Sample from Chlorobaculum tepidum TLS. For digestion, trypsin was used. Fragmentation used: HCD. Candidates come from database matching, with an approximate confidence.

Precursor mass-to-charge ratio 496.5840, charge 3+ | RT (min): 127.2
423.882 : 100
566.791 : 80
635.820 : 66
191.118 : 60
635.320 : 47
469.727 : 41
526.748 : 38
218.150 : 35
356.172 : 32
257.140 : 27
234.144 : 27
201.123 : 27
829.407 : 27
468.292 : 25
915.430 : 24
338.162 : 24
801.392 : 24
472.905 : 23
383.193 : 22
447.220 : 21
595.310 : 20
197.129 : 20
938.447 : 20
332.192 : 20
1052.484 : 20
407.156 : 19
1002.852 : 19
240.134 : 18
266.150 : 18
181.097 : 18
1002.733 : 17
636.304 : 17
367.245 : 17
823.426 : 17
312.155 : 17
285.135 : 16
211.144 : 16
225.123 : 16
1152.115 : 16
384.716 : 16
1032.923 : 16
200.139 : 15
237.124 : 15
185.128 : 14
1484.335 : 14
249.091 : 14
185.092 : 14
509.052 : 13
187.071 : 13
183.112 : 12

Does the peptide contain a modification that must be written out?
None.

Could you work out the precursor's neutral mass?
The calculation (m/z − 1.00728) × 3 returns 1486.730 Da.

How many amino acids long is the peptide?
Length: 13 residues.

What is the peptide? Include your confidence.
AFHFRPGLDDNAK [near certain]

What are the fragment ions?
191.118 is a2 | 200.139 is y2-H2O | 201.123 is y2-NH3 | 218.150 is y2 | 332.192 is y3 | 338.162 is b3-H2O | 356.172 is b3 | 383.193 is internal PGLD | 423.882 is y11 3+ | 447.220 is y4 | 472.905 is y12 3+ | 566.791 is y10 2+ | 635.320 is y11 2+ | 635.820 is y11 2+ 13C | 829.407 is y8